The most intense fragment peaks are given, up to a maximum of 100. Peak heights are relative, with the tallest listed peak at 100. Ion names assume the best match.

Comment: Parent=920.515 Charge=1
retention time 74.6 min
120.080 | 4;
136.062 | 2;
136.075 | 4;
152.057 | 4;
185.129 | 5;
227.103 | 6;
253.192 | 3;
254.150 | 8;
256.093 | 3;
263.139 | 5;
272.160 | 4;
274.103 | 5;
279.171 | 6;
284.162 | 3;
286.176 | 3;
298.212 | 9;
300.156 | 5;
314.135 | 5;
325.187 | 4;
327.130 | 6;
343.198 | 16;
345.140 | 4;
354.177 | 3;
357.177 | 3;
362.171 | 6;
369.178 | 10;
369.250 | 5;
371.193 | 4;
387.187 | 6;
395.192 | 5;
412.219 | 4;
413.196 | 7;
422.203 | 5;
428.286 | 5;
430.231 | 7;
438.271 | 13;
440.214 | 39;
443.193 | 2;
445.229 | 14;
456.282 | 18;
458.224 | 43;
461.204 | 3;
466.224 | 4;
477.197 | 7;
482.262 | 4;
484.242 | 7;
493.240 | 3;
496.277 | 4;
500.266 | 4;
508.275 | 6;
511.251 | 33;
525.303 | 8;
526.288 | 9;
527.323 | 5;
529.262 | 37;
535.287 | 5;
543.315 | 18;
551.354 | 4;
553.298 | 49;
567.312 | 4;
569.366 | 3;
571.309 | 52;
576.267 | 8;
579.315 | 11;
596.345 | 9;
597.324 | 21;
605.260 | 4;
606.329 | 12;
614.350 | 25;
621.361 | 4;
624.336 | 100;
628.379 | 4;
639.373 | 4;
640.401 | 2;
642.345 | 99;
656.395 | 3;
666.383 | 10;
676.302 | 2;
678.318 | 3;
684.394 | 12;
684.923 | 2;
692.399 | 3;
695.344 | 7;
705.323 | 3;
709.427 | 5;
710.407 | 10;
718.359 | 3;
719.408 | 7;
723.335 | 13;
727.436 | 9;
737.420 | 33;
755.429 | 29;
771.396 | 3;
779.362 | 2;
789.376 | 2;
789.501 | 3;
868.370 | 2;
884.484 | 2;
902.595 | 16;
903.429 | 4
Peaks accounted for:
y2: 279.171
y6: 621.361
b2: 185.129
b3: 300.156
b4: 357.177
b5: 458.224
b6: 571.309
b7: 642.345
b8: 755.429
b5-H2O: 440.214
b6-H2O: 553.298
b7-H2O: 624.336
b8-H2O: 737.420
a3: 272.160
a5: 430.231
a6: 543.315
a7: 614.350
a8: 727.436
internal-DGT-H2O: 256.093
internal-DGT: 274.103
internal-TLA: 286.176
internal-LAI: 298.212
internal-GTLA: 343.198
internal-ADGT: 345.140
internal-DGTL: 387.187
imm F: 120.080
Potential peptides:
1) LADGTLAIF, probability 0.99
Chemical formula: C43H69N9O13; Bond coverage: 7 of 8; Observed mass: 919.508 Da; Residues whose order the peaks leave open: L1-A2

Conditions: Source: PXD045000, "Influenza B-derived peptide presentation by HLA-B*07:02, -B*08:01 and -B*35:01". The biological source of the sample is Homo sapiens. Experimental condition: strain: C1R.B*35:01; material: B-lymphoblastoid cells; genotype: transfected with HLA-B*35:01; treatment: uninfected; extract: HLA class I peptides immunopurified with W6/32 antibody; fraction: pool 2. Take into account that no protease digestion was applied to these peptides. The data come from Q Exactive.